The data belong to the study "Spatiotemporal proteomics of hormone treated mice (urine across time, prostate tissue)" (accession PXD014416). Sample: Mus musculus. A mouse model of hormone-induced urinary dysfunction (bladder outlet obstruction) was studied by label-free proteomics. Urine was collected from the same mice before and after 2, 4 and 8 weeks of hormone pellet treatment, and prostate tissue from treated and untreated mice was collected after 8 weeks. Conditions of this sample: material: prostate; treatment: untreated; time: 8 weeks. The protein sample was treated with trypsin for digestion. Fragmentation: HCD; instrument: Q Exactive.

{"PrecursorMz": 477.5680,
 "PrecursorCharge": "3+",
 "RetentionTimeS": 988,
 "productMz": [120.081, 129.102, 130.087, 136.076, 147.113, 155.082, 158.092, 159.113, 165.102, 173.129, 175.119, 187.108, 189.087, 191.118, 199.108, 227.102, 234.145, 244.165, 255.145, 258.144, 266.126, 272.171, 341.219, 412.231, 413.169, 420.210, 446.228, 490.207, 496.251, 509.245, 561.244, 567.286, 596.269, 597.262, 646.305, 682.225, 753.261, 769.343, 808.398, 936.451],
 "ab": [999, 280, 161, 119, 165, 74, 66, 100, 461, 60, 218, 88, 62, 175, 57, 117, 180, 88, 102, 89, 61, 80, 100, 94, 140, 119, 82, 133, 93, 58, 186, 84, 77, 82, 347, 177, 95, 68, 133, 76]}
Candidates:
  RM[+15.9949]PDGSM[+15.9949]LVHQK	tentative, 60%
Precursor neutral mass: 1429.682 Da
Fragment matches:
129.102 → y1-18
130.087 → y1-17
147.113 → y1
258.144 → y2-17
412.231 → y3
509.245 → b5-64